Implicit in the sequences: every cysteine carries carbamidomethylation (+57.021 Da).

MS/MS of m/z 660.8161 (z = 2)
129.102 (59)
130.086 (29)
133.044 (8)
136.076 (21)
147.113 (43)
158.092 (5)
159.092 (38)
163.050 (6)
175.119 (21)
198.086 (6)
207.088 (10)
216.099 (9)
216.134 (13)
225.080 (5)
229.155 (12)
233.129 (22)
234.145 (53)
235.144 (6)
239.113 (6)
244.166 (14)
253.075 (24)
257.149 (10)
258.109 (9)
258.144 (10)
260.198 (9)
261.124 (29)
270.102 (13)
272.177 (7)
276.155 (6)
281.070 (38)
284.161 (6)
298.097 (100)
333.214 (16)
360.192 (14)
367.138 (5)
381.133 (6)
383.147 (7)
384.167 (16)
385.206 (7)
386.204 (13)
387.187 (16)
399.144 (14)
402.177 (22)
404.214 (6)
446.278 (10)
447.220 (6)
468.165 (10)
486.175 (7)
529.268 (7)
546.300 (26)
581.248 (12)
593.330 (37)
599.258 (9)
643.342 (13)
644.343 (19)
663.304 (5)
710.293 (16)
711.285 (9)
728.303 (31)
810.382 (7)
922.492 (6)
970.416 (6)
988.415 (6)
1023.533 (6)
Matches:
* CHTSIEPYVSK (very strong, 99%)
Modified residues: only the fixed ones
Chemical formula: C57H89N15O19S
Share of listed intensity explained: 57%
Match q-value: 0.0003
Protein match: Valine--tRNA ligase (valS, Q73MZ2)
Measured neutral mass: 1319.618 Da
Marked peaks: y1-H2O = 129.102; y1-NH3 = 130.086; a1 = 133.044; immonium Y = 136.076; y1 = 147.113; y2-H2O = 216.134; PY-CO internal = 233.129; y2 = 234.145; HT internal = 239.113; PY internal = 261.124; a2 = 270.102; b2 = 298.097; y3 = 333.214; PYV internal = 360.192; b3-H2O = 381.133; b3 = 399.144; b4-H2O = 468.165; b4 = 486.175; b5-H2O = 581.248; y5 = 593.330; b5 = 599.258; b6-H2O = 710.293; b6 = 728.303; y8 = 922.492; b8-H2O = 970.416; b8 = 988.415; y9 = 1023.533

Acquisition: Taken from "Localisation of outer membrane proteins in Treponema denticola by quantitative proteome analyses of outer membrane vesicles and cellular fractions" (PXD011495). Sample organism: Treponema denticola ATCC 35405. Sample details: strain: ATCC 35405. Proteolysis was carried out with trypsin. These are HCD spectra acquired on Q Exactive.